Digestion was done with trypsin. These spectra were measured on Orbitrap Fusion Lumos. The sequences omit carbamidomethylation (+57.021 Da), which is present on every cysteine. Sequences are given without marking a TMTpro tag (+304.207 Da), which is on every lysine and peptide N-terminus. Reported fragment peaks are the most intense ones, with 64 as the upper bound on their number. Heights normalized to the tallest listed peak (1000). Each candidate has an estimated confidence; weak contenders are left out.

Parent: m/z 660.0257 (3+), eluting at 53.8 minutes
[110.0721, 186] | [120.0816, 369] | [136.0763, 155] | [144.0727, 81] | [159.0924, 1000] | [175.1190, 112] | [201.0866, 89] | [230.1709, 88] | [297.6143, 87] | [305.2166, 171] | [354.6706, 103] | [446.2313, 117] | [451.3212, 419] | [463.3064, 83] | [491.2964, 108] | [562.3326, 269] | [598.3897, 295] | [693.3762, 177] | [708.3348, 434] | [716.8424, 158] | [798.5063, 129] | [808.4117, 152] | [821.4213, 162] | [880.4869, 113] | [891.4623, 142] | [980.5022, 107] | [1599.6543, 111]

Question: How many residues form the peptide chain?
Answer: 12 residues.

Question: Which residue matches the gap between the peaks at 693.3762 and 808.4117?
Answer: Gap of 115.0355 observed, consistent with residue mass 115.0269 for aspartate (D).

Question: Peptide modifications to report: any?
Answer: No reportable modification.

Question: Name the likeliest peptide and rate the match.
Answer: {"WAMDTAEASLFK": "99%"}

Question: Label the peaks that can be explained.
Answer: 159.0924 imm. W, 451.3212 y1+, 120.0816 imm. F, 598.3897 y2+, 562.3326 b2+, 693.3762 b3+, 305.2166 intact tag, 808.4117 b4+, 798.5063 y4+, 491.2964 b1+, 201.0866 AE internal, 463.3064 a1+

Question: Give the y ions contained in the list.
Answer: y1, y2 and y4.